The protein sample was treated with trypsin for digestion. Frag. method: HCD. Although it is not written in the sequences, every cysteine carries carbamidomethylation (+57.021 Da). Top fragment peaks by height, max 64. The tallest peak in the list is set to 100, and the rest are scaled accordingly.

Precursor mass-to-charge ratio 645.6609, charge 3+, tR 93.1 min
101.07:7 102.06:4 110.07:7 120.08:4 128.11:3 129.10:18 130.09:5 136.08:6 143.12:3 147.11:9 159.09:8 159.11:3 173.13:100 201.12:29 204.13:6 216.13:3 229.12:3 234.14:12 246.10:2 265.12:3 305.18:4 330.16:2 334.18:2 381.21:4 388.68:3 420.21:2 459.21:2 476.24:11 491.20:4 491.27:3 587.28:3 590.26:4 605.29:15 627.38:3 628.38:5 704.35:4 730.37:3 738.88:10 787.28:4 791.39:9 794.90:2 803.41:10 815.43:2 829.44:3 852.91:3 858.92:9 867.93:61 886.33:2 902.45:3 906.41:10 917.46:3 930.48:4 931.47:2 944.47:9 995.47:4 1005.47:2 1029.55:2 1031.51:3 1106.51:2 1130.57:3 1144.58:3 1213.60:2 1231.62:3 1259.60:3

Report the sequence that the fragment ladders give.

Precursor: m/z 645.6609; charge: 3+; neutral mass: 1933.961 Da.

The y ions, taken from the C-terminus, build up from water plus a proton (19.018):
y1 147.11: +128.09 = K
y2 234.14: +87.03 = S
y3 305.18: +71.04 = A
y5 476.24: +171.06 = maybe G + N; order not shown
y6 605.29: +129.05 = E
y7 704.35: +99.06 = V
y8 791.39: +87.04 = S
y9 906.41: +115.02 = D
Subtracting the last y ion from MH+: 1028.56 = residues not identified by this step

The b ions, taken from the N-terminus, build up from a proton (1.007):
b2 201.12: +200.11 = maybe L/I + S, or T + V; order not shown
b3 330.16: +129.04 = E
b4 459.21: +129.05 = E
b(n) 829.44: +370.23 = residues not identified by this step
b(n) 930.48: +101.04 = T
b(n) 1029.55: +99.07 = V
b(n) 1144.58: +115.03 = D
b(n) 1231.62: +87.04 = S

What the steps support is [gap 200.11]EE[gap 370.23]TVDSVE[gap 171.06]ASK; they leave the rest open.

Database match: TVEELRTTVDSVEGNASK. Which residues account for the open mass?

TV weighs 200.116, for the gap of 200.11.
LRT weighs 370.233, for the gap of 370.23.
GN weighs 171.064, for the gap of 171.06.
The peptide's calculated mass is 1933.959 Da.

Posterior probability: 99%
Peak annotations: imm(E) (102.06), y1-H2O (129.10), y1-NH3 (130.09), y1 (147.11), a2 (173.13), b2 (201.12), y2-H2O (216.13), int(VE) (229.12), y2 (234.14), y3 (305.18), b3 (330.16), b4 (459.21), y5 (476.24), y6-H2O (587.28), y6 (605.29), y7 (704.35), b13 2+ (730.37), y14 2+ (738.88), y8 (791.39), y15-NH3 2+ (794.90), y15 2+ (803.41), b7 (829.44), y16-H2O 2+ (858.92), y16 2+ (867.93), y9 (906.41), y17 2+ (917.46), b8 (930.48), b9 (1029.55), b10 (1144.58), b11-H2O (1213.60), b11 (1231.62)